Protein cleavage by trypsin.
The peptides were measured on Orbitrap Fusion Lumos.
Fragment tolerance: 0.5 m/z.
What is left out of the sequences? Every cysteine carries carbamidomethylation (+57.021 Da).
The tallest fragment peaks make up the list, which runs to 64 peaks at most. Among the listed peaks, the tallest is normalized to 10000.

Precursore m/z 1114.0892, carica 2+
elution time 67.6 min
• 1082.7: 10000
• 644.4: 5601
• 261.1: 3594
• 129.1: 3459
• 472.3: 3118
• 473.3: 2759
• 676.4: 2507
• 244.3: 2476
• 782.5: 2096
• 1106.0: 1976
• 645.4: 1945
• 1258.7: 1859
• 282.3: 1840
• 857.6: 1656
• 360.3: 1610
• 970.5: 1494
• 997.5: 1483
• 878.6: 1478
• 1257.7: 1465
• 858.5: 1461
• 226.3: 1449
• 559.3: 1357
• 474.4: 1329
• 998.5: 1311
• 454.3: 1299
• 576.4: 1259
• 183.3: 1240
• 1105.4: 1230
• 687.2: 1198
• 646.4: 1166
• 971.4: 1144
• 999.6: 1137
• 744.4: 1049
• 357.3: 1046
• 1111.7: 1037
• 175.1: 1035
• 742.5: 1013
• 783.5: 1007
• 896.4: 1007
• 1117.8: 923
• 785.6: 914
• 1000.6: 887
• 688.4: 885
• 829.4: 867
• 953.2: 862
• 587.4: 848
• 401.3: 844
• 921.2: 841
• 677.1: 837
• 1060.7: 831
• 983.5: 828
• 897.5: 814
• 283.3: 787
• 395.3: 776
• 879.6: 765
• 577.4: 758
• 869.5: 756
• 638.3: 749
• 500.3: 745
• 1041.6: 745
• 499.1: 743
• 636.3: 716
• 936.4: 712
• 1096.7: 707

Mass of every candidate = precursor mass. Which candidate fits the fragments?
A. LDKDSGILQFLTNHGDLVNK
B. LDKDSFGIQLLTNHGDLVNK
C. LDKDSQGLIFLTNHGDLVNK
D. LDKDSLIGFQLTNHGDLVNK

Candidate C: LDKDSQGLIFLTNHGDLVNK. Matched b and y ions stand at 16 for A, 15 for B, 20 for C and 15 for D.

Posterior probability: 99%
Identified fragments: 129.1 is y1-H2O; 261.1 is y2; 357.3 is b3; 360.3 is y3; 454.3 is b4-H2O; 472.3 is b4; 473.3 is y4; 559.3 is b5; 645.4 is y6; 687.2 is b6; 742.5 is y13^2; 744.4 is b7; 782.5 is y7; 783.5 is y7 13C; 829.4 is a8; 857.6 is b8; 896.4 is y8; 936.4 is y17^2; 970.5 is b9; 971.4 is b9 13C; 997.5 is y9; 1105.4 is parent-H2O^2; 1257.7 is y11